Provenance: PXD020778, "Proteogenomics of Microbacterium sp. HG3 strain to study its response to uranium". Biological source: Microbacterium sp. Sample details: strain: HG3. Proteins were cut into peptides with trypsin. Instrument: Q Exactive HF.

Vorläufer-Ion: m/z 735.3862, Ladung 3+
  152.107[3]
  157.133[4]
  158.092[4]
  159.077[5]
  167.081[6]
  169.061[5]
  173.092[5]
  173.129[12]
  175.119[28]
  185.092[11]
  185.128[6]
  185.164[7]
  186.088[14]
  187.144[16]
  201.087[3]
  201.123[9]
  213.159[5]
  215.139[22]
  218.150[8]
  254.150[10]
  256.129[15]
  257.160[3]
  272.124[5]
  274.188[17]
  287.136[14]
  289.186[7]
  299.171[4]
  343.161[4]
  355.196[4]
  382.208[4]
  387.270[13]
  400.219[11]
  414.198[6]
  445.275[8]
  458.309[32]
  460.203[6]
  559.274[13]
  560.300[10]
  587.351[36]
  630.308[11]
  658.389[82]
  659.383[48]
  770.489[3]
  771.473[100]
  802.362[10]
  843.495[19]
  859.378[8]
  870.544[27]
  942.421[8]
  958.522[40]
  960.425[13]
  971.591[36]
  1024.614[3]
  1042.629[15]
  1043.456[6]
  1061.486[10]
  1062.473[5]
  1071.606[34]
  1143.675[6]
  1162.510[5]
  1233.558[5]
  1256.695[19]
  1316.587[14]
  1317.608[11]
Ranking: {"KTDDVAGDGTTTATVLAQ(deam)ALVR": "99%"}
Modifications: deamidation on Q18
Formula: C92H158N26O36
Calculated monoisotopic mass: 2203.1332 Da
Bond coverage: 18 of 21
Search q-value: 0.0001
Measured neutral mass: 2203.137 Da
Order taken from the database: K1-D3, G7-D8
Fragment ions: y7 = 771.473; y6 = 658.389; y9 = 971.591; y5 = 587.351; y4 = 458.309; y1 = 175.119; y8 = 870.544; y2 = 274.188; y10 = 1042.629; b14-H2O = 1316.587; y3 = 387.270; b5 = 559.274; b10 = 960.425; internal TV-CO = 173.129; b6 = 630.308; b8 = 802.362; b11 = 1061.486; internal TV = 201.123; b9 = 859.378; b10-H2O = 942.421; internal VL-CO = 185.164; internal LA = 185.128; b4 = 460.203; b11-H2O = 1043.456; y11 = 1143.675; internal GT = 159.077; internal VL = 213.159; internal AQ(deam)A = 272.124; b13 = 1233.558; b12 = 1162.510; b3^2 = 173.092; internal LA-CO = 157.133; y1-NH3 = 158.092; internal DVAG = 343.161; y2-NH3 = 257.160; internal AQ(deam) = 201.087; y10-H2O = 1024.614